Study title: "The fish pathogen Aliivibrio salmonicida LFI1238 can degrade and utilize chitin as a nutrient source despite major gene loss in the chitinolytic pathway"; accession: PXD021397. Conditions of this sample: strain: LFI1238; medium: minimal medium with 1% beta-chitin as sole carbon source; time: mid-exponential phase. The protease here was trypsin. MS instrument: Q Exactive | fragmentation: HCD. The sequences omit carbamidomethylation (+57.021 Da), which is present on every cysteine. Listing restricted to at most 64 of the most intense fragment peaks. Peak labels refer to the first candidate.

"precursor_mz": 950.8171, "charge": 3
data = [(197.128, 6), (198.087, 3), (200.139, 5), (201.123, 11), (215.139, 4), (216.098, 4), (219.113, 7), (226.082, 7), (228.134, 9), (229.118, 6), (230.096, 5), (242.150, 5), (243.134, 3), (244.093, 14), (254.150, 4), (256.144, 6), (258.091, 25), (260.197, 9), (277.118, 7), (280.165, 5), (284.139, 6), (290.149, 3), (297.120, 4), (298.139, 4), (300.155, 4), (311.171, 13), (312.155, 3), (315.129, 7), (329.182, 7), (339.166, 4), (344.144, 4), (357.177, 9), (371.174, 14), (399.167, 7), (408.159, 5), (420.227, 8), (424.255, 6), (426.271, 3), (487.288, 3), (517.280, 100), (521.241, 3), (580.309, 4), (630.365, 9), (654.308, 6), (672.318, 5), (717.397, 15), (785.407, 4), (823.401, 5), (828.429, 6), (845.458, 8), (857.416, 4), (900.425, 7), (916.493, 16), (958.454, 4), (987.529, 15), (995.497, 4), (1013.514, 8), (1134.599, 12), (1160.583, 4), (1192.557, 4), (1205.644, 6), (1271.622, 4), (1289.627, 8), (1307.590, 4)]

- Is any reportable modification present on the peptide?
  No, nothing to report.

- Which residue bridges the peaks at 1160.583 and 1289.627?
  Measured gap 129.044 versus residue mass 129.043: a match to glutamate (E).

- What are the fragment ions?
  y2 +IK	260.20
y3 +C	420.23
y4 +P	517.28
y5 +L	630.37
y6 +S	717.40
y7 +Q	845.46
y8 +A	916.49
y9 +A	987.53
y10 +F	1134.60
y11 +A	1205.64
b3 +AGL	242.15
b4 +S	329.18
b7 +IDD	672.32
b8 +I	785.41
b9 +D	900.43
b10 +L	1013.51
b11 +F	1160.58
b12 +E	1289.63
y7-NH3	828.43
b4-H2O	311.17
b5-H2O	424.26
b7-H2O	654.31
b10-H2O	995.50
b12-H2O	1271.62
internal QS-H2O	198.09
internal LN-CO	200.14
internal LS	201.12
internal EL-CO	215.14
internal QS	216.10
internal AF	219.11
internal NE-H2O	226.08
internal LN	228.13
internal ID	229.12
internal PC-CO	230.10
internal EL	243.13
internal NE	244.09
internal PC	258.09
internal FE	277.12
internal AFA	290.15
internal NEA-H2O	297.12
internal NEA	315.13
internal ELN-H2O	339.17
internal IDD	344.14
internal ELN	357.18
internal LPC	371.17

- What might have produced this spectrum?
  AGLSIDDIDLFELNEAFAAQSLPCIK (0.99)

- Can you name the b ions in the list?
  b3, b4, b7, b8, b9, b10, b11 and b12.

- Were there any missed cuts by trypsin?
  Zero.